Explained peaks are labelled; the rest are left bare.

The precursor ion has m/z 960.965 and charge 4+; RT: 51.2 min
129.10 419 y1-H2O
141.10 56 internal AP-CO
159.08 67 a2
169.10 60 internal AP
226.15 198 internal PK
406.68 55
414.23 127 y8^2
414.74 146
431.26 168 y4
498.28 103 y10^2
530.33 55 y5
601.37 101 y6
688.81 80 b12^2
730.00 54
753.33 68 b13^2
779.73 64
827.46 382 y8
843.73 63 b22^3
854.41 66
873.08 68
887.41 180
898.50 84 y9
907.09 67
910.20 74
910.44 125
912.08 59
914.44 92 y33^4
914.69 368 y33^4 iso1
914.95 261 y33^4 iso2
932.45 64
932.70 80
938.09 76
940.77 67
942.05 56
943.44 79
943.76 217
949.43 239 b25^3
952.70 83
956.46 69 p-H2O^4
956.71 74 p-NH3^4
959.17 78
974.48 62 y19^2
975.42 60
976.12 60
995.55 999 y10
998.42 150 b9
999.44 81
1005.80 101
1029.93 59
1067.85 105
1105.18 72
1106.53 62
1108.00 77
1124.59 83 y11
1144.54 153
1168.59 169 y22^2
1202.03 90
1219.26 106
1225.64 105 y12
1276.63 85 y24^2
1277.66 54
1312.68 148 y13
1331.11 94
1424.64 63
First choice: DAPKNDNQDYKSEPYKSESGFKSTEPAPEAVGQVK
Est. probability: 0.90
Alternative assignments: none found
Mods: none
Calculated monoisotopic mass: 3839.8126 Da
Share of listed intensity explained: 62%
Cleavages seen: 15 of 34
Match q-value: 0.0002
Protein: Cyclin-dependent kinase 12 (LOC113492083, A0A7E5VA88)
Species: Trichoplusia ni
Neutral mass: 3839.831 Da
Residues the ladder does not order: D1-A2, P3-D9, Y10-K11, P14-K16, S17-K22, P28-E29, G32-K35

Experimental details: Sample from Trichoplusia ni. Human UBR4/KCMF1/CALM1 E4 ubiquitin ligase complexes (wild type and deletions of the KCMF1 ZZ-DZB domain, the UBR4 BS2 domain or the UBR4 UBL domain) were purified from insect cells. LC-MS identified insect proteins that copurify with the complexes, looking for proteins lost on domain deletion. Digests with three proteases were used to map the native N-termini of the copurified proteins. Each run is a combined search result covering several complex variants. Conditions of this sample: strain: High Five cells; material: purified recombinant human UBR4/KCMF1/CALM1 complex with copurified insect proteins; extract: HisTrap affinity and size-exclusion purification. Proteins were subjected to digestion with Asp-N. Instrument: Orbitrap Exploris 480 (fragmentation by HCD).